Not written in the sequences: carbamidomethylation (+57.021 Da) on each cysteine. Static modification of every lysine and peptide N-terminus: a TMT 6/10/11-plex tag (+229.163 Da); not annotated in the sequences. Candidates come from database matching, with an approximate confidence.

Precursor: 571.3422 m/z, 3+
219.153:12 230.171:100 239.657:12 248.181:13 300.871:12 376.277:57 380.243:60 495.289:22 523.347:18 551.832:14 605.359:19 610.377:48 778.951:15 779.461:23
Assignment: KGDTEISFK
Probability: 0.99
Calculated monoisotopic mass: 1711.0125 Da | Error: -4.5 ppm | Bonds covered: 5 of 8 | Protein's organism: Danio rerio | Stretches of unproven order: K1-D3, T4-E5
What each peak is:
tag ion: 230.171
y1: 376.277
b3 2+: 380.243
b5 2+: 495.289
y2: 523.347
b6 2+: 551.832
y3: 610.377

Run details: Organism of origin: Danio rerio. Recorded for this sample: material: testis; time: 21 days exposure. Peptides were produced with trypsin as the protease. Source instrument: Q Exactive.